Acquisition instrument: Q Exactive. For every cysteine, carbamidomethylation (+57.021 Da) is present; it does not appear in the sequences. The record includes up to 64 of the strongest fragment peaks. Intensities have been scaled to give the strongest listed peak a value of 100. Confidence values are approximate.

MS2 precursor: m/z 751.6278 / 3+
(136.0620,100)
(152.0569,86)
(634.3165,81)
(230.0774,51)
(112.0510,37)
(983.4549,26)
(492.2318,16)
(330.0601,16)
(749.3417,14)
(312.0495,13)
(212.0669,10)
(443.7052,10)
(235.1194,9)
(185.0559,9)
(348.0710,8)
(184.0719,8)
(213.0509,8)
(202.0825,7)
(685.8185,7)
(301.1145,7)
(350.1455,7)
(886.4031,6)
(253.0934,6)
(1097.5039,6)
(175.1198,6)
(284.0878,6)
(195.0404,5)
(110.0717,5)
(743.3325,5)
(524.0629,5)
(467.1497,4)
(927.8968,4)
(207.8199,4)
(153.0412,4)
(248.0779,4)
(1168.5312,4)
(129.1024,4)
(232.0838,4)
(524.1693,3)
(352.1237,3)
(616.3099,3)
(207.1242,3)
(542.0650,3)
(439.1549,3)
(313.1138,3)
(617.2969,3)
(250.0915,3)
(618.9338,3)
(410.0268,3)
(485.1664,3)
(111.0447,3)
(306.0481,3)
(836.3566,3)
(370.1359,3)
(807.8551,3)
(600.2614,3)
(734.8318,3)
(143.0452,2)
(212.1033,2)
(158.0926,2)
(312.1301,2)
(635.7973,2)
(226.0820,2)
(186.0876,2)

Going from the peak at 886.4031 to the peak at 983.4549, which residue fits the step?
The two peaks differ by 97.0518; this matches proline (P), residue mass 97.0528.

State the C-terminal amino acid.
Arginine, written R.

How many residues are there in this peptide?
22 residues in total.

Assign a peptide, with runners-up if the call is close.
DNAGS(ph)GGEDTTANPHDPSTSSR
P(correct): 0.99

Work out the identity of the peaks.
y6 = 634.3165, b2 = 230.0774, y9 = 983.4549, y9^2+ = 492.2318, y7 = 749.3417, b2-18 = 212.0669, y8^2+ = 443.7052, int(PH) = 235.1194, b2-17 = 213.0509, a2 = 202.0825, y13^2+ = 685.8185, b3 = 301.1145, int(PHD) = 350.1455, y8 = 886.4031, int(HD) = 253.0934, y10 = 1097.5039, y1 = 175.1198, b3-17 = 284.0878, immonium H = 110.0717, y14^2+ = 743.3325, y19-98^2+ = 927.8968, y11 = 1168.5312, y6-18 = 616.3099, int(PH-28) = 207.1242, y15^2+ = 807.8551, int(NP) = 212.1033, y1-17 = 158.0926, int(NA) = 186.0876